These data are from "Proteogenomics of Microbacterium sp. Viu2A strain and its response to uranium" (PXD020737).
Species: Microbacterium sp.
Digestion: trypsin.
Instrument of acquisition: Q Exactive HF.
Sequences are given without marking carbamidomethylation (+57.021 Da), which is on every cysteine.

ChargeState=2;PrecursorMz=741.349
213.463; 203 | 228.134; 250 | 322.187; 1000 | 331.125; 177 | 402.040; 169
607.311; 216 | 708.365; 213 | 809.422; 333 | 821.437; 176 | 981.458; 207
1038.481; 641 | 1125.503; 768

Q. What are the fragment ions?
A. 322.19 y2 | 1125.50 y11 | 1038.48 y10 | 809.42 y7 | 228.13 b3 | 607.31 y5 | 708.37 y6 | 981.46 y9 | 331.13 internal-GGES

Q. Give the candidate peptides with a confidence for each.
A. LGGESGGDTTGLDFR (confidence 0.99)

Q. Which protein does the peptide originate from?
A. Uncharacterized protein (NMQ05_14275, A0ACD4B3S5, Microbacterium maritypicum), residues 656 to 670; it is shared, with other genes numbering 3.

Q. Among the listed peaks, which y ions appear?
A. y2, y5, y6, y7, y9, y10 and y11.

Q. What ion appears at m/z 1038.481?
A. The identity of the m/z 1038.481 peak is y10: the last 10 residues (GGDTTGLDFR), charge 1+.